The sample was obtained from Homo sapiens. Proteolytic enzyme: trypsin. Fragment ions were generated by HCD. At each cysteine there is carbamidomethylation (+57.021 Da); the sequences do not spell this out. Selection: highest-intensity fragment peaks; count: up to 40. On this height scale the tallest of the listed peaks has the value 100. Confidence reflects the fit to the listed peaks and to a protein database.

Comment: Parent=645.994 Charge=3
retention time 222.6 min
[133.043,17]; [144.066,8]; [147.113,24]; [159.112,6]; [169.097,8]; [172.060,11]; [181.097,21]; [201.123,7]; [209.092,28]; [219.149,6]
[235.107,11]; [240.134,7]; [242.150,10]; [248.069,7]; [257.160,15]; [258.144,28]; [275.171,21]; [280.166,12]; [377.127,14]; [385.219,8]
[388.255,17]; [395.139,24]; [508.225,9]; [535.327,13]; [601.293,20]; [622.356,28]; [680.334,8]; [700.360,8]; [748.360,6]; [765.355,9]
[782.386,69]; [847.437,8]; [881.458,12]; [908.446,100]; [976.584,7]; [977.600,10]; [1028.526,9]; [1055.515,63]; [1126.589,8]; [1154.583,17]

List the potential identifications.
- (pyro)-QPVSERLDFVCSFLQK (secure)

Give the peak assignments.
147.113  y1 +K
275.171  y2 +Q
388.255  y3 +L
535.327  y4 +F
622.356  y5 +S
782.386  y6 +C
881.458  y7 +V
1028.526  y8 +F
209.092  b2 +(pyro)-QP
680.334  b6
908.446  b8 +LD
1055.515  b9 +F
1154.583  b10 +V
257.160  y2-H2O
258.144  y2-NH3
765.355  y6-NH3
181.097  a2
280.166  a3
1126.589  a10
235.107  internal-SF
242.150  internal-LQ
248.069  internal-CS
377.127  internal-CSF-H2O
385.219  internal-RLD
395.139  internal-CSF
508.225  internal-CSFL
133.043  imm C(cam)